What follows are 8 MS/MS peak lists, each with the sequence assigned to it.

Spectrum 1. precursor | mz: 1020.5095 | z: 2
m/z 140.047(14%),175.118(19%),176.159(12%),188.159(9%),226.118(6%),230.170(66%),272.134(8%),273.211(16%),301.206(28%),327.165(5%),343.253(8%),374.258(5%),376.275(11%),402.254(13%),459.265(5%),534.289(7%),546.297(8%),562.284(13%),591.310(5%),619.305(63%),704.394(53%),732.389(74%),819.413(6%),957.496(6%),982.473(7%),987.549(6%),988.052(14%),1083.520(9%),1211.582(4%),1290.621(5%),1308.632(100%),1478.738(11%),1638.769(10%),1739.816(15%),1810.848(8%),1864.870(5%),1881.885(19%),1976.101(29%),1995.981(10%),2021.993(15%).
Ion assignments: 175.118 [y1], 459.265 [y4], 546.297 [y5], 819.413 [y7], 982.473 [y8], 1083.520 [y9], 1211.582 [y10], 1308.632 [y11], 1478.738 [y13], 1739.816 [y15], 301.206 [b1], 402.254 [b2], 562.284 [b3], 619.305 [b4], 732.389 [b5], 957.496 [b7], 1638.769 [b13], 272.134 [y2-NH3], 1290.621 [y11-H2O], 273.211 [a1], 374.258 [a2], 534.289 [a3], 591.310 [a4], 704.394 [a5], 226.118 [PQ internal], 327.165 [PQT internal], 230.170 [intact tag]
Sequences that fit:
  [TMT6plex]-ATC[Carbamidomethyl]GIPQTYC[Carbamidomethyl]ISGINR (firm, 99%)
Chemical formula: C83[13C]4H143N24[15N]O27S2
Monoisotopic mass: 2039.0131 Da

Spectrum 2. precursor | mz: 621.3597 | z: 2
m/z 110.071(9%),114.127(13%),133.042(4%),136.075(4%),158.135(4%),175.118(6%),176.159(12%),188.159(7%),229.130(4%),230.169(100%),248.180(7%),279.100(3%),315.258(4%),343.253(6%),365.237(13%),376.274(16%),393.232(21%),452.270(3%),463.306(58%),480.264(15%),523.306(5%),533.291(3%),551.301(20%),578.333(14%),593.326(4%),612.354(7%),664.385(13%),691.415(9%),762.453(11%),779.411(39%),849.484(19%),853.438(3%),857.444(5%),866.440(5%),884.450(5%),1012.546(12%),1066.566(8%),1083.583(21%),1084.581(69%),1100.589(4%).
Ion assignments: 376.274 [y1], 463.306 [y2], 578.333 [y3], 691.415 [y4], 762.453 [y5], 849.484 [y6], 393.232 [b1], 480.264 [b2], 551.301 [b3], 664.385 [b4], 779.411 [b5], 866.440 [b6], 533.291 [b3-H2O], 365.237 [a1], 452.270 [a2], 523.306 [a3], 612.354 [parent-H2O^2+], 136.075 [Y immonium], 230.169 [intact tag]
Sequences that fit:
  [TMT6plex]-YSAIDSK[TMT6plex] (firm, 99%)
Chemical formula: C50[13C]8H94N10[15N]2O17
Monoisotopic mass: 1240.7069 Da

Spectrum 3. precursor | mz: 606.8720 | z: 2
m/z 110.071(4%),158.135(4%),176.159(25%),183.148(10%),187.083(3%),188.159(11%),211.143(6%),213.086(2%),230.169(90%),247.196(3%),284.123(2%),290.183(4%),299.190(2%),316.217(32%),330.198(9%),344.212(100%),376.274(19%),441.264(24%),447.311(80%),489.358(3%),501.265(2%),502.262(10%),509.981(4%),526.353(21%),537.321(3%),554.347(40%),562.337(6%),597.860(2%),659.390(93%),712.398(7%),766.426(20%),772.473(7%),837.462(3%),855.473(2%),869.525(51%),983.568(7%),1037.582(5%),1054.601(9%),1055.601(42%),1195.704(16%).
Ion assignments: 376.274 [y1], 447.311 [y2], 562.337 [y3], 659.390 [y4], 330.198 [y4^2+], 772.473 [y5], 869.525 [y6], 344.212 [b1], 441.264 [b2], 554.347 [b3], 766.426 [b5], 837.462 [b6], 537.321 [b3-NH3], 316.217 [a1], 526.353 [a3], 597.860 [parent-H2O^2+], 183.148 [PL-CO internal], 211.143 [PL internal], 213.086 [PD internal], 284.123 [PDA internal], 230.169 [intact tag]
Sequences that fit:
  [TMT6plex]-NPLPDAK[TMT6plex] (firm, 99%)
Chemical formula: C49[13C]8H95N11[15N]2O15
Monoisotopic mass: 1211.7280 Da

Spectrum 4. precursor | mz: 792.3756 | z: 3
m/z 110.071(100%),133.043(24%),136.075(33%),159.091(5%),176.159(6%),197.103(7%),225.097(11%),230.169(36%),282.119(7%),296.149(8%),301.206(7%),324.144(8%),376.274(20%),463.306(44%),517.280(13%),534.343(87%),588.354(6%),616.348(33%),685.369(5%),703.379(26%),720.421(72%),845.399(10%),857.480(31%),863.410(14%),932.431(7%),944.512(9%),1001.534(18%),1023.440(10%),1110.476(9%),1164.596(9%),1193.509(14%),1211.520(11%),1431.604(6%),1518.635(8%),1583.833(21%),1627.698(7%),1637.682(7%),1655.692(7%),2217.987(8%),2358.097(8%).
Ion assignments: 376.274 [y1], 463.306 [y2], 534.343 [y3], 720.421 [y4], 857.480 [y5], 944.512 [y6], 1001.534 [y7], 1164.596 [y8], 301.206 [b1], 517.280 [b3], 616.348 [b4], 703.379 [b5], 863.410 [b6], 1023.440 [b7], 1110.476 [b8], 1211.520 [b9], 1431.604 [b11], 1518.635 [b12], 1655.692 [b13], 685.369 [b5-H2O], 845.399 [b6-H2O], 1193.509 [b9-H2O], 1637.682 [b13-H2O], 588.354 [a4], 1627.698 [a13], 197.103 [SH-CO internal], 225.097 [SH internal], 282.119 [GSH internal], 296.149 [HW-CO internal], 324.144 [HW internal], 110.071 [H immonium], 133.043 [C(cam) immonium], 136.075 [Y immonium], 159.091 [W immonium], 230.169 [intact tag]
Sequences that fit:
  [TMT6plex]-AESVSC[Carbamidomethyl]C[Carbamidomethyl]STYGSHWASK[TMT6plex] (firm, 99%)
Chemical formula: C95[13C]8H157N25[15N]2O33S2
Monoisotopic mass: 2374.1088 Da

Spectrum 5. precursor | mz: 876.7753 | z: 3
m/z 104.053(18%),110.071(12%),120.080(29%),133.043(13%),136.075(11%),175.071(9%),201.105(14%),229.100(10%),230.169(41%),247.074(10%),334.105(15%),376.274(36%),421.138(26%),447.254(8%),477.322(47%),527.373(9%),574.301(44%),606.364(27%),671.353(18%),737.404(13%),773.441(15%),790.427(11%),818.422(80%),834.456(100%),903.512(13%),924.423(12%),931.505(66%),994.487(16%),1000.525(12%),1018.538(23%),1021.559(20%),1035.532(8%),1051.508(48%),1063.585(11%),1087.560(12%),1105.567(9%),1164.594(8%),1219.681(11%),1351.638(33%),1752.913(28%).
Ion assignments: 376.274 [y1], 477.322 [y2], 606.364 [y3], 737.404 [y4], 834.456 [y5], 994.487 [y6], 1051.508 [y7], 1164.594 [y8], 574.301 [b3], 671.353 [b4], 818.422 [b5], 931.505 [b6], 1018.538 [b7], 1105.567 [b8], 1351.638 [b10], 1000.525 [b7-H2O], 1087.560 [b8-H2O], 790.427 [a5], 903.512 [a6], 175.071 [SS internal], 201.105 [PM-CO internal], 229.100 [PM internal], 247.074 [MD internal], 334.105 [SMD internal], 421.138 [SSMD internal], 104.053 [M immonium], 120.080 [F immonium], 133.043 [C(cam) immonium], 230.169 [intact tag]
Sequences that fit:
  [TMT6plex]-TNEPFISSMDLIGC[Carbamidomethyl]PMETK[TMT6plex] (firm, 99%)
Chemical formula: C108[13C]8H188N24[15N]2O36S3
Monoisotopic mass: 2627.3051 Da

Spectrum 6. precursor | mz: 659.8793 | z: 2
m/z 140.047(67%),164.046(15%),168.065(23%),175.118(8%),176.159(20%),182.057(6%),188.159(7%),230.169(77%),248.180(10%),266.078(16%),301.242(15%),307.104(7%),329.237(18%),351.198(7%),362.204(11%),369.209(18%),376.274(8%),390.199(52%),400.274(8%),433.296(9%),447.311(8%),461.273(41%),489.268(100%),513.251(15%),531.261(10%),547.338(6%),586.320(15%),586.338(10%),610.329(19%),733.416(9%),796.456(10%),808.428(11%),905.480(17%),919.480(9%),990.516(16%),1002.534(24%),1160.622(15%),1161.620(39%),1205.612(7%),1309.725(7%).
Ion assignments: 376.274 [y1], 433.296 [y2], 547.338 [y3], 733.416 [y4], 919.480 [y6], 990.516 [y7], 329.237 [b1], 400.274 [b2], 586.338 [b4], 301.242 [a1], 230.169 [intact tag]
Sequences that fit:
  [TMT6plex]-VAGEWNGK[TMT6plex] (good, 90%)
Chemical formula: C54[13C]8H97N13[15N]2O16
Monoisotopic mass: 1317.7447 Da

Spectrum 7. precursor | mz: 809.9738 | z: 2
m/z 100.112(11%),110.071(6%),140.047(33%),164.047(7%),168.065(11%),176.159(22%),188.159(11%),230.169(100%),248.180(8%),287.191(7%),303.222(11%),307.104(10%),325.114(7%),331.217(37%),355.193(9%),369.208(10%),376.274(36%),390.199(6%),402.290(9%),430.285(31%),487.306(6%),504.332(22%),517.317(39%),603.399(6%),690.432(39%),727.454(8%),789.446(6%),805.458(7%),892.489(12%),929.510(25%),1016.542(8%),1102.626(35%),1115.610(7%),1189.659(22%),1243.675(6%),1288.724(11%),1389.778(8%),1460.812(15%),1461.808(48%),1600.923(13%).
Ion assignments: 376.274 [y1], 504.332 [y2], 603.399 [y3], 690.432 [y4], 805.458 [y5], 892.489 [y6], 1102.626 [y8], 1189.659 [y9], 1288.724 [y10], 331.217 [b1], 430.285 [b2], 517.317 [b3], 727.454 [b5], 929.510 [b7], 1016.542 [b8], 1115.610 [b9], 1243.675 [b10], 487.306 [y2-NH3], 303.222 [a1], 402.290 [a2], 230.169 [intact tag]
Sequences that fit:
  [TMT6plex]-TVSPLSDSVQK[TMT6plex] (firm, 99%)
Chemical formula: C65[13C]8H125N15[15N]2O23
Monoisotopic mass: 1617.9343 Da

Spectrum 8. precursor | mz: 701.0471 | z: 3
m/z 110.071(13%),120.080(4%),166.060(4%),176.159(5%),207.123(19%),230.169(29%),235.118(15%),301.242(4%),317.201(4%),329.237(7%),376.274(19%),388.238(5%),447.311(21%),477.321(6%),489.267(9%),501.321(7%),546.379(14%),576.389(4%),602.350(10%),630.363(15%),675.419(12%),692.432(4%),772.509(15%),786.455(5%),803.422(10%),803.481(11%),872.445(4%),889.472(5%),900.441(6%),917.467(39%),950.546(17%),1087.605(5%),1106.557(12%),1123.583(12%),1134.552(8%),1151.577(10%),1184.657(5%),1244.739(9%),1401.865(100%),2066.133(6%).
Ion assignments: 376.274 [y1], 447.311 [y2], 546.379 [y3], 675.419 [y4], 803.481 [y5], 950.546 [y6], 1087.605 [y7], 1184.657 [y8], 329.237 [b1], 489.267 [b2], 602.350 [b3], 803.422 [b5], 917.467 [b6], 1151.577 [b8], 786.455 [y5-NH3], 900.441 [b6-NH3], 1134.552 [b8-NH3], 301.242 [a1], 889.472 [a6], 1123.583 [a8], 207.123 [PH-CO internal], 235.118 [PH internal], 110.071 [H immonium], 120.080 [F immonium], 230.169 [intact tag]
Sequences that fit:
  [TMT6plex]-VC[Carbamidomethyl]ISNNPHFQEVAK[TMT6plex] (firm, 99%)
Chemical formula: C87[13C]8H151N23[15N]2O26S
Monoisotopic mass: 2100.1192 Da

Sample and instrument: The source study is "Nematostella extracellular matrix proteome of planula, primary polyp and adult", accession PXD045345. Species: Nematostella vectensis. The protein sample was treated with trypsin for digestion. Which instrument? Q Exactive.